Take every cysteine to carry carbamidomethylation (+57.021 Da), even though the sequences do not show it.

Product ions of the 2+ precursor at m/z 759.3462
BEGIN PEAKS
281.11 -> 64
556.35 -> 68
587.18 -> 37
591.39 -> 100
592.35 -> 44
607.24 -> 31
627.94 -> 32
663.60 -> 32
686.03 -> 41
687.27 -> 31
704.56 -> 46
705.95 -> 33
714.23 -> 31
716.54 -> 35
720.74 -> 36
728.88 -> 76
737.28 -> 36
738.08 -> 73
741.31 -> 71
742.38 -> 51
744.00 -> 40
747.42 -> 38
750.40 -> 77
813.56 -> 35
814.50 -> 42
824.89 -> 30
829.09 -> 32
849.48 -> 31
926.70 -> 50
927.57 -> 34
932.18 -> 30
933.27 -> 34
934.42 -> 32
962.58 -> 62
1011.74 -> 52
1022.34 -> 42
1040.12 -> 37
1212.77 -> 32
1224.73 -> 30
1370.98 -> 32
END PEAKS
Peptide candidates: unidentified

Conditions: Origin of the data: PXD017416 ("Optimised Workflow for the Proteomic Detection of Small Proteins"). Sample: Bacillus subtilis subsp. subtilis str. 168. Sample conditions: strain: 168 trp+; material: cells; extract: Lys-C digest; method: LTQ Orbitrap Elite, CID. Fragmentation = CID. The fragment scans are low resolution (about ±0.5 m/z).